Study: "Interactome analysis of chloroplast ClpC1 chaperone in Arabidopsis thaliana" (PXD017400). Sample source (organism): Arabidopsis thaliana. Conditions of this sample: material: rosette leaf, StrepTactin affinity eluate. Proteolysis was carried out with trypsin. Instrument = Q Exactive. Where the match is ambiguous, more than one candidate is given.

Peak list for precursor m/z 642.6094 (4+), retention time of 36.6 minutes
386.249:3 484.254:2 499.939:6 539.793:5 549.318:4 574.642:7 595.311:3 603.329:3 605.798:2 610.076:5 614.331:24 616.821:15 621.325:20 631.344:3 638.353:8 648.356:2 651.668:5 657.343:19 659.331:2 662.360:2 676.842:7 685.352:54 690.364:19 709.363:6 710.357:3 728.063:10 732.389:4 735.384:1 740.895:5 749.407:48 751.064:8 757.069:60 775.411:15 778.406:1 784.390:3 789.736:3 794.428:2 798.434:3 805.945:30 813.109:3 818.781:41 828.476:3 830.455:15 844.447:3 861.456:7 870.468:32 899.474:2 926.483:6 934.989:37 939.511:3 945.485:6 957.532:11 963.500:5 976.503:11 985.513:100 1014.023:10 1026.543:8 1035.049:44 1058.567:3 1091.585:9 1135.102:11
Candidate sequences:
- IK(+57.02)SLVTEELKQYFRPEFLNR (moderate)
- (+57.02)-IKSLVTEELKQYFRPEFLNR (very low)
Measured neutral mass: 2566.408 Da
Peak annotations, assuming the first: 499.939 y11 3+; 539.793 y8 2+; 549.318 y4; 614.331 y19 4+; 621.325 y9 2+; 638.353 precursor-NH3 4+; 657.343 y15 3+; 676.842 y10-NH3 2+; 685.352 y10 2+; 690.364 y16 3+; 728.063 y17 3+; 740.895 y11-NH3 2+; 749.407 y11 2+; 757.069 y18 3+; 775.411 y6; 798.434 b19 3+; 805.945 y12 2+; 818.781 y19 3+; 828.476 b7; 861.456 y13-H2O 2+; 870.468 y13 2+; 926.483 y14-NH3 2+; 934.989 y14 2+; 939.511 b8-H2O; 957.532 b8; 976.503 y15-H2O 2+; 985.513 y15 2+; 1026.543 y16-NH3 2+; 1035.049 y16 2+; 1091.585 y17 2+; 1135.102 y18 2+